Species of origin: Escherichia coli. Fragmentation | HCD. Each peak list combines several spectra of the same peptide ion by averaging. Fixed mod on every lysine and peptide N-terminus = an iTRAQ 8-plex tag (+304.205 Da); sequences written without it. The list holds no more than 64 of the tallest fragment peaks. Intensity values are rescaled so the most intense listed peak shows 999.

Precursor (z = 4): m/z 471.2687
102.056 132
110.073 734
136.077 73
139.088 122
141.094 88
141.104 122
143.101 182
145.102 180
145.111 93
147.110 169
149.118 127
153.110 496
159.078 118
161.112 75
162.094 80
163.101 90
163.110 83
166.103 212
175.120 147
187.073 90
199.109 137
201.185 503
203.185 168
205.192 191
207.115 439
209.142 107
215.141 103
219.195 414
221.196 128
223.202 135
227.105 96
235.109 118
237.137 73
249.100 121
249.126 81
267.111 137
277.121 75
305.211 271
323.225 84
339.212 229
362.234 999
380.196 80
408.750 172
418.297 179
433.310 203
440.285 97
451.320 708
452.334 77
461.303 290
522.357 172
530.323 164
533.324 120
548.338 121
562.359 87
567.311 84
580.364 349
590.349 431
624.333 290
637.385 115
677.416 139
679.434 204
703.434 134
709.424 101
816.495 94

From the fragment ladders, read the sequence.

Neutral precursor mass: 1881.046 Da, from m/z 471.2687 at charge 4+.

We read the y series from the C-terminus, starting from water plus a proton (19.018):
y1 451.320: +432.302 = K(+304.21)
y2 580.364: +129.044 = E
y3 679.434: +99.070 = V
y4 816.495: +137.061 = H
Subtract the last y ion from the whole peptide (MH+): 1065.56 = a gap, not read here

b ions: N-terminus first, starting mass one proton (1.007):
b1 362.234: +361.227 = G with the terminal +304.21
b2 461.303: +99.069 = V
b3 548.338: +87.035 = S

From b 548.338, y 816.495 and the neutral mass: 518.23 = a gap, not read here

From these steps alone: GVS<gap 518.23>HVEK.

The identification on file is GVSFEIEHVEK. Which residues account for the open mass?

- FEIE: calculated 518.238, observed 518.23
The peptide's calculated mass is 1881.046 Da.

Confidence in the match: firm
Assigned peaks: y1+ +K = 451.320; y2+ +E = 580.364; y3+ +V = 679.434; y4+ +H = 816.495; y4++ = 408.750; b1+ +G = 362.234; b2+ +V = 461.303; b3+ +S = 548.338; y2-H2O+ = 562.359; b3-H2O+ = 530.323; a2+ = 433.310; internal IEH = 380.196; E immonium = 102.056; H immonium = 110.073; tag ion = 305.211